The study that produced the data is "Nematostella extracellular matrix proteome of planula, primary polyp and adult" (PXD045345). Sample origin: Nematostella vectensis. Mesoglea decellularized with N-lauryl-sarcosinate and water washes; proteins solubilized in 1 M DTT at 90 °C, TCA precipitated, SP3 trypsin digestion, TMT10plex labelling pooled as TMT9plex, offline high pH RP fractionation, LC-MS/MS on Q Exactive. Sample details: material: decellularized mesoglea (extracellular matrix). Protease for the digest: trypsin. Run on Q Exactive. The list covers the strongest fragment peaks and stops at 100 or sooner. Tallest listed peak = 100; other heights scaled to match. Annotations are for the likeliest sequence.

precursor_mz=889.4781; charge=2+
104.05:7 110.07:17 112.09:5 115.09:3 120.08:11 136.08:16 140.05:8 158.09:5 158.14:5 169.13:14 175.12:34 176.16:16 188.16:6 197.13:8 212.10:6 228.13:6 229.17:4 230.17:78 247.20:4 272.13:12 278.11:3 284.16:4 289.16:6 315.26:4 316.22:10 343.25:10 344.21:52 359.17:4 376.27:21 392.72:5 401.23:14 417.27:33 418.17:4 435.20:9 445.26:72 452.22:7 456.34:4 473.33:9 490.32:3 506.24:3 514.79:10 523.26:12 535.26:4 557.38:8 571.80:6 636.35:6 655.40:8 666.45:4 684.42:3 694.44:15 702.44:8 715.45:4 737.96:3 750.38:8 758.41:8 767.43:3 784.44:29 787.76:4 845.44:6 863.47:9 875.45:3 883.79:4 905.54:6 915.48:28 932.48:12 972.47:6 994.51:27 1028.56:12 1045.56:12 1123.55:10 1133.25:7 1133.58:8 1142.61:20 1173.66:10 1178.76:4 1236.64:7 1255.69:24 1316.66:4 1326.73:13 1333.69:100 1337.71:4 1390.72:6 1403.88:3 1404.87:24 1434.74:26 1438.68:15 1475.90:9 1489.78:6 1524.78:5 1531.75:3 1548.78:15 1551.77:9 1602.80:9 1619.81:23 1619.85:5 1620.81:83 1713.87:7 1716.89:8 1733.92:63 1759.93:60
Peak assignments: {"175.12": "y1", "289.16": "y2", "452.22": "y3", "523.26": "y4", "636.35": "y5", "750.38": "y6", "863.47": "y7", "994.51": "y8", "1123.55": "y9", "1236.64": "y10", "1333.69": "y11", "1434.74": "y12", "344.21": "b1", "445.26": "b2", "655.40": "b4", "784.44": "b5", "915.48": "b6", "1028.56": "b7", "1142.61": "b8", "1255.69": "b9", "1326.73": "b10", "1489.78": "b11", "158.09": "y1-17", "272.13": "y2-17", "435.20": "y3-17", "506.24": "y4-17", "1316.66": "y11-17", "316.22": "a1", "417.27": "a2", "228.13": "LN internal", "278.11": "YN internal", "359.17": "MLN internal", "104.05": "immonium M", "112.09": "immonium R-17", "136.08": "immonium Y", "230.17": "whole tag"}
Call: [TMT6plex]-NTPLEMLNLAYNR [0.99]
Molecular formula: C75[13C]4H129N20[15N]O23S
Error: +1.2 ppm
Explained intensity: 51%
Backbone bonds with an ion: 12 of 12
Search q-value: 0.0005
Protein: Leucine-rich repeat-containing protein 34 (NEMVEDRAFT_v1g173772, A7SSA6)
Position in protein: 279-291
Residues whose order the peaks leave open: none